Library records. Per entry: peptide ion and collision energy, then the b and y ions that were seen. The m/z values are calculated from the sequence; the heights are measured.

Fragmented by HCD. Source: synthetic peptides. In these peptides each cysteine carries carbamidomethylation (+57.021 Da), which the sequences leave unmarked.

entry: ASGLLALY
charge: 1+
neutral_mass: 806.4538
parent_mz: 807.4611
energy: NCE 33
# 质荷比	相对强度	归属
159.076	4	b2
182.081	4	y1
216.098	16	b3
295.165	27	y2
329.182	87	b4
442.266	93	b5
513.303	100	b6
626.387	17	b7

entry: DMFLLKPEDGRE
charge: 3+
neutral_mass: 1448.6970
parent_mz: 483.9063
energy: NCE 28
# 质荷比	相对强度	归属
148.060	11	y1
247.075	20	b2
351.656	11	y6²⁺
361.183	11	y3
394.143	8	b3
415.704	22	y7²⁺
472.246	22	y8²⁺
476.210	3	y4
507.227	2	b4
528.788	35	y9²⁺
602.322	100	y10²⁺
605.253	2	y5
667.842	1	y11²⁺
702.305	75	y6
830.400	7	y7
943.484	5	y8

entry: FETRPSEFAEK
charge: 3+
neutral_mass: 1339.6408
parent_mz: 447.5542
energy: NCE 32
# 质荷比	相对强度	归属
147.113	38	y1
267.637	2	b4²⁺
276.155	15	y2
277.118	11	b2
347.193	11	y3
359.680	2	b6²⁺
404.198	3	y7²⁺
424.201	3	b7²⁺
482.248	4	y8²⁺
494.261	11	y4
532.772	100	y9²⁺
534.267	2	b4
597.293	69	y10²⁺
623.304	2	y5
710.336	2	y6
718.352	11	b6
807.388	13	y7
847.394	16	b7
994.463	3	b8
1065.500	4	b9

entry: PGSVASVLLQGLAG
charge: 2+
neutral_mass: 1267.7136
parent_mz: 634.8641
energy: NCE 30
# 质荷比	相对强度	归属
147.076	81	y2
242.114	12	b3
317.182	12	y4
341.182	27	b4
412.219	32	b5
445.241	20	y5
499.251	20	b6
558.325	15	y6
598.320	47	b7
671.409	12	y7
711.404	85	b8
824.488	34	b9
952.546	16	b10
1009.568	100	b11
1122.652	9	b12

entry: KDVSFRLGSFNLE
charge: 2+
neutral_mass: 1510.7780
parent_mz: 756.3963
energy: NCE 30
# 质荷比	相对强度	归属
148.060	12	y1
244.129	23	b2
261.145	23	y2
343.198	19	b3
375.187	4	y3
430.230	4	b4
569.306	12	b10²⁺
626.328	100	b11²⁺
682.870	81	b12²⁺
733.399	12	b6
846.483	8	b7
903.505	8	b8
935.495	8	y8
990.537	4	b9
1082.563	8	y9
1137.605	12	b10
1169.595	23	y10
1251.648	19	b11
1268.663	15	y11
1383.690	12	y12

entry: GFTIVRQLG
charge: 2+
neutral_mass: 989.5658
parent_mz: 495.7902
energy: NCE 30
# 质荷比	相对强度	归属
189.123	17	y2
205.097	28	b2
306.145	27	b3
317.182	2	y3
343.221	3	y6²⁺
393.745	4	y7²⁺
458.274	6	b8²⁺
473.283	30	y4
572.352	100	y5
674.398	6	b6
685.436	49	y6
786.483	65	y7
802.457	12	b7

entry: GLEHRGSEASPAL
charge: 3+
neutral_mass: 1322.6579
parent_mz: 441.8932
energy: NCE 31
# 质荷比	相对强度	归属
132.102	58	y1
171.113	11	b2
203.139	5	y2
300.155	1	b3
300.192	4	y3
369.188	4	b7²⁺
433.709	24	b8²⁺
437.214	2	b4
469.228	52	b9²⁺
512.744	100	b10²⁺
561.270	21	b11²⁺
593.315	3	b5
596.789	7	b12²⁺
737.369	2	b7
866.411	7	b8
937.449	8	b9
1024.481	18	b10

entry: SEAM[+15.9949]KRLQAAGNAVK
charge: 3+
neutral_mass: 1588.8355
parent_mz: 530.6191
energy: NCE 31
# 质荷比	相对强度	归属
147.113	84	y1
216.134	3	y4²⁺
217.082	67	b2
246.181	15	y2
288.119	20	b3
317.218	4	y3
360.179	6	b6²⁺
435.154	5	b4
488.283	10	y5
514.304	23	y10²⁺
516.269	5	b9²⁺
551.787	4	b10²⁺
559.320	10	y6
578.352	35	y11²⁺
580.298	10	b11²⁺
630.357	20	y7
637.320	54	b12²⁺
651.869	24	y12²⁺
672.838	76	b13²⁺
687.388	100	y13²⁺
719.350	6	b6
722.372	28	b14²⁺
751.909	8	y14²⁺
758.416	4	y8
871.500	5	y9
1031.530	3	b9

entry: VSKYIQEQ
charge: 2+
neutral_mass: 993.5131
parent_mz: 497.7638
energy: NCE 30
# 质荷比	相对强度	归属
147.076	100	y1
187.108	15	b2
276.119	15	y2
315.203	7	b3
360.208	2	b6²⁺
404.178	13	y3
478.266	19	b4
517.262	5	y4
591.350	13	b5
680.325	5	y5
719.409	10	b6
808.420	24	y6
848.451	10	b7
895.452	40	y7

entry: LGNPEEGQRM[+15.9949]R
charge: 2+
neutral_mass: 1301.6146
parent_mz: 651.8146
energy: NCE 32
# 质荷比	相对强度	归属
171.113	27	b2
175.119	80	y1
285.156	77	b3
322.154	13	y2
332.171	41	y5²⁺
396.693	66	y6²⁺
509.740	100	y8²⁺
511.251	19	b5
566.762	40	y9²⁺
595.273	29	y10²⁺
606.314	56	y4
640.294	39	b6
663.336	40	y5
792.378	17	y6
981.475	24	b9
1128.510	21	b10

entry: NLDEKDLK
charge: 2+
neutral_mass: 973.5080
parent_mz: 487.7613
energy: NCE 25
# 质荷比	相对强度	归属
147.113	13	y1
228.134	27	b2
260.197	100	y2
343.161	4	b3
374.198	4	y6²⁺
375.224	4	y3
430.740	18	y7²⁺
472.204	4	b4
503.319	5	y4
600.299	2	b5
632.361	9	y5
715.326	61	b6
747.388	56	y6
828.410	4	b7
860.472	3	y7